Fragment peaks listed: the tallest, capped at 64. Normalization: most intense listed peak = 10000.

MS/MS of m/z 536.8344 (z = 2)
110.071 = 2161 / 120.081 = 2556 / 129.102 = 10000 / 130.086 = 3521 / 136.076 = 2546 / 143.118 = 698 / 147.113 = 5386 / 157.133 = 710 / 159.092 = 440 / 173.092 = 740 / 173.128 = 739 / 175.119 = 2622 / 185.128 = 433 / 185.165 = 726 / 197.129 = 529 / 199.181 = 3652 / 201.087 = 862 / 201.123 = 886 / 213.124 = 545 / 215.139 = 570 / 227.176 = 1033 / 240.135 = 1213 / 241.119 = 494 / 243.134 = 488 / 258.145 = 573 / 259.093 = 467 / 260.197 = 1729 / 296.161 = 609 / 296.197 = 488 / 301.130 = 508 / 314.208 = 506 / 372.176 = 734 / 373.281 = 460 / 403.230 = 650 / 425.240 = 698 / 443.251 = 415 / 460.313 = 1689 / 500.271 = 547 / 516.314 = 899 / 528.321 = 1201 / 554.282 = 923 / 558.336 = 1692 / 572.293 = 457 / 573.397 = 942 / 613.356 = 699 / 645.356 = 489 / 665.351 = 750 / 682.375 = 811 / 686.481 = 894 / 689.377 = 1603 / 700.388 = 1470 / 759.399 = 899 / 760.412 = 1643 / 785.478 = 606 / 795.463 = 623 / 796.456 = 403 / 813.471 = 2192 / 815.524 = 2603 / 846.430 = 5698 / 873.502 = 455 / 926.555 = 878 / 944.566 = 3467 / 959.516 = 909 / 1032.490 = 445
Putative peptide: KEELISLIK (confidence 99%)
Formula: C49H89N11O15
Calculated monoisotopic mass: 1071.6540 Da
Mass error: +0.3 ppm
Cleavages seen: 8 of 8
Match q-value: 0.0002
Observed mass: 1071.654 Da
Residues the ladder does not order: none
Peak labels: y1 = 147.113, y2 = 260.197, y3 = 373.281, y4 = 460.313, y5 = 573.397, y6 = 686.481, y7 = 815.524, y8 = 944.566, b2 = 258.145, b4 = 500.271, b5 = 613.356, b6 = 700.388, b7 = 813.471, b8 = 926.555, y1-H2O = 129.102, y1-NH3 = 130.086, b2-H2O = 240.135, b2-NH3 = 241.119, b6-H2O = 682.375, b7-H2O = 795.463, a7 = 785.478, precursor-NH3++ = 528.321, internal LIS-H2O = 296.197, internal LIS = 314.208, internal EEL = 372.176, internal ELIS = 443.251

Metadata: Proteins were digested with trypsin. Measured on Orbitrap Exploris 480 (HCD).